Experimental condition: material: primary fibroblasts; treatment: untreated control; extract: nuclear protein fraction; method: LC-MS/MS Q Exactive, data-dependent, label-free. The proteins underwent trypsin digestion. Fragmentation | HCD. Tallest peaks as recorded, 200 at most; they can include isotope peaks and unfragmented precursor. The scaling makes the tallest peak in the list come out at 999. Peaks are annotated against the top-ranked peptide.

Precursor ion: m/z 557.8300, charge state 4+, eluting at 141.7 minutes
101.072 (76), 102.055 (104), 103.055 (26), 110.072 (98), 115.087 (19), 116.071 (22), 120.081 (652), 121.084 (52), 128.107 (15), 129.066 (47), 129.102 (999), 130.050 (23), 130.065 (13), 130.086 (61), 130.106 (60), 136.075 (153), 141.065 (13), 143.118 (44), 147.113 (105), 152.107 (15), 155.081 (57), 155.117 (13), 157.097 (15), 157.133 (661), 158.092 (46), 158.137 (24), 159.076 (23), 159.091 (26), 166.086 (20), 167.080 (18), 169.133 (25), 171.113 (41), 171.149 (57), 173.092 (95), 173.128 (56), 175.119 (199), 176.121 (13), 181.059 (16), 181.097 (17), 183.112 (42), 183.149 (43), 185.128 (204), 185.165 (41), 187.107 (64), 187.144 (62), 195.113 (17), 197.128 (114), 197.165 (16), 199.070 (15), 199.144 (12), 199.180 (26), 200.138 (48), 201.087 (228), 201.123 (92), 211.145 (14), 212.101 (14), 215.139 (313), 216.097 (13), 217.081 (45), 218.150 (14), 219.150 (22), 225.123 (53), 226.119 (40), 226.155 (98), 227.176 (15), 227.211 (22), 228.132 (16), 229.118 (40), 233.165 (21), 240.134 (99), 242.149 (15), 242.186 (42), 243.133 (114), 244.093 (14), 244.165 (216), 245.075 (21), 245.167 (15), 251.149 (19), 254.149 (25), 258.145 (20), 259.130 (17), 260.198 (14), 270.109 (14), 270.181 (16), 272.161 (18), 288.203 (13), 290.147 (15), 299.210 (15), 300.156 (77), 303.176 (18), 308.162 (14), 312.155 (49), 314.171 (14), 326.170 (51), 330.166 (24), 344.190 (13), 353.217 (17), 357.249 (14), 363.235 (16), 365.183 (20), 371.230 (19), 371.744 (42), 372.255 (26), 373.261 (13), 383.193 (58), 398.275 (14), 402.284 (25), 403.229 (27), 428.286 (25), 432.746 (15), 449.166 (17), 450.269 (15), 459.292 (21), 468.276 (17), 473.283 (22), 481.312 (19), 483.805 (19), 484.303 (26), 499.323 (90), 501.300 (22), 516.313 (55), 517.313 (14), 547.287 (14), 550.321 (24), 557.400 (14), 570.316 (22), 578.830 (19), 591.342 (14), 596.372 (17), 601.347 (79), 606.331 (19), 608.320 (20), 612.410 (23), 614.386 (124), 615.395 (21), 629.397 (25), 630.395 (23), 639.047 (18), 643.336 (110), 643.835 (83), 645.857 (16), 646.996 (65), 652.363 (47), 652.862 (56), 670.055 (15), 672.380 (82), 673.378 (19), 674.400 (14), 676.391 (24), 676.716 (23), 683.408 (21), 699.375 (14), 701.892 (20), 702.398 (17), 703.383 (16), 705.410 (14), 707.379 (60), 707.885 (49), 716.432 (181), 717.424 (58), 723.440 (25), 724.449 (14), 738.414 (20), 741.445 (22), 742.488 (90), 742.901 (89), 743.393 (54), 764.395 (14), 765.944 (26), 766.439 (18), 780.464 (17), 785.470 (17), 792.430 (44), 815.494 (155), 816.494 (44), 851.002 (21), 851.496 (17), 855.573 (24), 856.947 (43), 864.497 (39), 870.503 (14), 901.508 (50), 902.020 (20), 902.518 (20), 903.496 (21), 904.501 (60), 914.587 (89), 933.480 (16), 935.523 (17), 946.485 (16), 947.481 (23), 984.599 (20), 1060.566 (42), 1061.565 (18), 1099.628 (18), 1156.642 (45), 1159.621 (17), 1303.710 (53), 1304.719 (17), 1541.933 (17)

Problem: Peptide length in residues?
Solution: Residues: 20.

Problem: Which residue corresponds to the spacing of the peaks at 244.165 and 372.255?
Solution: Delta = 128.090; match: lysine (K) (residue mass 128.095).

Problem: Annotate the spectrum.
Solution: 147.113 y1 +K, 244.165 y2 +P, 372.255 y3 +K, 501.300 y4 +E, 251.149 y4++, 614.386 y5 +L, 742.488 y6 +K, 371.744 y6++, 855.573 y7 +I, 428.286 y7++, 984.599 y8 +E, 1099.628 y9 +N[Deamidated], 550.321 y9++, 1156.642 y10 +G, 578.830 y10++, 1303.710 y11 +F, 652.363 y11++, 701.892 y12++ +V, 468.276 y12+++, 765.944 y13++ +K, 851.002 y15++ +GL, 901.508 y16++ +T, 601.347 y16+++, 639.047 y17+++ +L, 185.128 b2 +AL, 314.171 b3 +E, 864.497 b16++, 129.102 y1-H2O, 130.086 y1-NH3, 226.155 y2-H2O, 242.149 y4-H2O++, 596.372 y5-H2O, 363.235 y6-NH3++, 483.805 y8-H2O++, 570.316 y10-NH3++, 157.133 a2, 254.149 LTG-H2O internal, 272.161 LTG internal, 353.217 EIK-H2O internal, 371.230 EIK internal, 398.275 GLKV internal, 449.166 FGN[Deamidated]E internal, 499.323 KLEK internal, 102.055 imm(E), 120.081 imm(F), 121.084 imm(F) isotope, 158.137 a2 isotope, 245.167 y2 isotope, 373.261 y3 isotope, 615.395 y5 isotope, 652.862 y11++ isotope, 702.398 y12++ isotope, 1304.719 y11 isotope

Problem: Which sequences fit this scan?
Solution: ALELTGLKVFGN[Deamidated]EIKLEKPK
Reliability: 0.99
Runners-up: none close

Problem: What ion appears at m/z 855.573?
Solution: m/z 855.573 = y7; the last 7 residues (IKLEKPK), charge 1+.

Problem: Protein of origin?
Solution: Nucleolin (NCL, P19338), residues 363 to 382.

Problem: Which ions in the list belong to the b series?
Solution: b2, b3 and b16.